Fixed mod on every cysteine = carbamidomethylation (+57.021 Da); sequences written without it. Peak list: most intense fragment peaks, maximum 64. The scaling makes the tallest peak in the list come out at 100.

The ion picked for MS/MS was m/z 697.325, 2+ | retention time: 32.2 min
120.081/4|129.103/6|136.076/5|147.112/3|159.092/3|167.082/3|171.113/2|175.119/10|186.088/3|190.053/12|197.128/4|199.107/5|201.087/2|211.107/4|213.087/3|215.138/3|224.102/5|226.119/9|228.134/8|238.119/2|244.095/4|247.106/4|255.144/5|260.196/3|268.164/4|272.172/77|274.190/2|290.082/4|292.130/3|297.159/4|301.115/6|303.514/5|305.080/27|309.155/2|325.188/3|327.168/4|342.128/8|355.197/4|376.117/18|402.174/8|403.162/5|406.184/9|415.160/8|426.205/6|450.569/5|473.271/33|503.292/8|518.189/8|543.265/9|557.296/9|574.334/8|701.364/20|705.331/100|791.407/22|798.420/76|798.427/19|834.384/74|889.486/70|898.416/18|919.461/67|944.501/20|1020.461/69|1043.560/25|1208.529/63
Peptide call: [+42.0106]-M[+15.9949]DAVQYQLDPR (prob. 99%)
Modified residues: acetylation on the N-terminus and oxidation on M1 | Calculated mass: 1392.6344 Da | Matched intensity: 23% | Cleavages seen: 7 of 10 | Protein: Protein kinase domain-containing protein (CHLRE_17g717100v5, A0A2K3CQ32) | Organism: Chlamydomonas reinhardtii
Peak annotations:
120.081/4 unassigned|129.103/6 unassigned|136.076/5 Imm-Y|147.112/3 unassigned|159.092/3 unassigned|167.082/3 unassigned|171.113/2 unassigned|175.119/10 y1|186.088/3 unassigned|190.053/12 b1|197.128/4 unassigned|199.107/5 unassigned|201.087/2 unassigned|211.107/4 unassigned|213.087/3 unassigned|215.138/3 unassigned|224.102/5 unassigned|226.119/9 unassigned|228.134/8 unassigned|238.119/2 unassigned|244.095/4 unassigned|247.106/4 unassigned|255.144/5 y2-NH3|260.196/3 unassigned|268.164/4 unassigned|272.172/77 y2|274.190/2 unassigned|290.082/4 unassigned|292.130/3 unassigned|297.159/4 unassigned|301.115/6 unassigned|303.514/5 unassigned|305.080/27 b2|309.155/2 unassigned|325.188/3 unassigned|327.168/4 unassigned|342.128/8 unassigned|355.197/4 unassigned|376.117/18 b3|402.174/8 unassigned|403.162/5 unassigned|406.184/9 unassigned|415.160/8 unassigned|426.205/6 unassigned|450.569/5 unassigned|473.271/33 unassigned|503.292/8 unassigned|518.189/8 unassigned|543.265/9 unassigned|557.296/9 unassigned|574.334/8 unassigned|701.364/20 unassigned|705.331/100 unassigned|791.407/22 y6|798.420/76 unassigned|798.427/19 unassigned|834.384/74 unassigned|889.486/70 unassigned|898.416/18 unassigned|919.461/67 y7|944.501/20 unassigned|1020.461/69 unassigned|1043.560/25 unassigned|1208.529/63 unassigned
Probably co-isolated: LASTWEGIEACR/2 at m/z 696.83, with y3 406.184, y6 705.331, y8 1020.461, y10 1208.529

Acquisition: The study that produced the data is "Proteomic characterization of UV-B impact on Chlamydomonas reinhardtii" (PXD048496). The specimen is from Chlamydomonas reinhardtii. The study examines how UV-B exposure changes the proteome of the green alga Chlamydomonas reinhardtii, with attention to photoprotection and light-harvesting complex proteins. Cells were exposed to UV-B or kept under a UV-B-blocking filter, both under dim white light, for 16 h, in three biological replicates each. Sample conditions: material: cells, membrane-enriched pellet; treatment: control (UV-B blocked); time: 16 h; medium: High Salt Medium. Cleavage enzyme: trypsin. Instrument of acquisition: Q Exactive HF.